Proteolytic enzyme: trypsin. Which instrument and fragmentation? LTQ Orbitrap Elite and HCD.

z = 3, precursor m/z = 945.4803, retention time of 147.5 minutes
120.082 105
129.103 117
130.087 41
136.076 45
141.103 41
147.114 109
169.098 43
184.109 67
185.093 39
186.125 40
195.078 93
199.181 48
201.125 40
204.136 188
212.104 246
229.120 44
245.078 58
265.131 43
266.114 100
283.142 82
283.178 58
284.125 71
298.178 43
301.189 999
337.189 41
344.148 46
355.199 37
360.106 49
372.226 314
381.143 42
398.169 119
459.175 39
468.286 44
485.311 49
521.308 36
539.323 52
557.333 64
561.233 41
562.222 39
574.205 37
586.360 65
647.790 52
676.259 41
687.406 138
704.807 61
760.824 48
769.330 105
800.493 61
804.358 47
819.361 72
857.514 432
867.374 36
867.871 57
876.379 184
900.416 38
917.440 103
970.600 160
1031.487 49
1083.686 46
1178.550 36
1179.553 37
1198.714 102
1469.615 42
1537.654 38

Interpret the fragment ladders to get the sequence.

Converting the precursor at m/z 945.4803 (3+) to neutral mass gives 2833.419 Da.

y ions: C-terminus first, starting mass water plus a proton (19.018):
y1 147.114: +128.096 = K
y2 204.136: +57.022 = G
y3 301.189: +97.053 = P
y4 372.226: +71.037 = A
y5 485.311: +113.085 = L/I
y6 586.360: +101.049 = T
y7 687.406: +101.046 = T
y8 800.493: +113.087 = L/I
y9 857.514: +57.021 = G
y10 970.600: +113.086 = L/I
y11 1083.686: +113.086 = L/I
y12 1198.714: +115.028 = D
Going from the last y ion to the whole peptide (MH+): 1635.71 = a stretch that the mass alone does not identify

b series, read from the N-terminus, starting from a proton (1.007):
b2 212.104: +211.097 = a gap (could be N + P, in either order)
b3 283.142: +71.038 = A
b4 398.169: +115.027 = D
b5 561.233: +163.064 = Y
b6 676.259: +115.026 = D
b7 804.358: +128.099 = K
b8 917.440: +113.082 = L/I
b9 1031.487: +114.047 = N
b10 1178.550: +147.063 = F
b 1537.654: +359.104 = a stretch that the mass alone does not identify

Between the cleavages of b 1537.654 and y 1198.714, by the precursor mass: 99.07 = V

These steps get as far as [gap 211.097]ADYDKLNF[gap 359.104]VDLLGLTTLAPGK, leaving the gaps open. L is written for L/I.

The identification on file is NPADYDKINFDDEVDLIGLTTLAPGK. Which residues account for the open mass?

211.097 = NP (calculated 211.096)
359.104 = DDE (calculated 359.096)
Whole peptide: calculated 2833.402 Da, measured 2833.419.

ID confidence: 99%
Fragment annotation: {"147.114": "y1", "204.136": "y2", "301.189": "y3", "372.226": "y4", "485.311": "y5", "586.360": "y6", "687.406": "y7", "800.493": "y8", "857.514": "y9", "970.600": "y10", "1083.686": "y11", "1198.714": "y12", "212.104": "b2", "283.142": "b3", "398.169": "b4", "561.233": "b5", "676.259": "b6", "804.358": "b7", "917.440": "b8", "1031.487": "b9", "1178.550": "b10", "704.807": "b12 2+", "1537.654": "b13", "769.330": "b13 2+", "876.379": "b15 2+", "129.103": "y1-H2O", "130.087": "y1-NH3", "186.125": "y2-H2O", "283.178": "y3-H2O", "355.199": "y4-NH3", "468.286": "y5-NH3", "195.078": "b2-NH3", "265.131": "b3-H2O", "266.114": "b3-NH3", "381.143": "b4-NH3", "900.416": "b8-NH3", "760.824": "b13-NH3 2+", "867.374": "b15-H2O 2+", "867.871": "b15-NH3 2+", "184.109": "a2", "141.103": "internal PA-CO", "169.098": "internal PA", "201.125": "internal EV-CO", "229.120": "internal EV", "245.078": "internal DE", "284.125": "internal PAD", "344.148": "internal DEV", "360.106": "internal DDE", "459.175": "internal DDEV", "120.082": "immonium F", "136.076": "immonium Y", "1179.553": "b10 iso1"}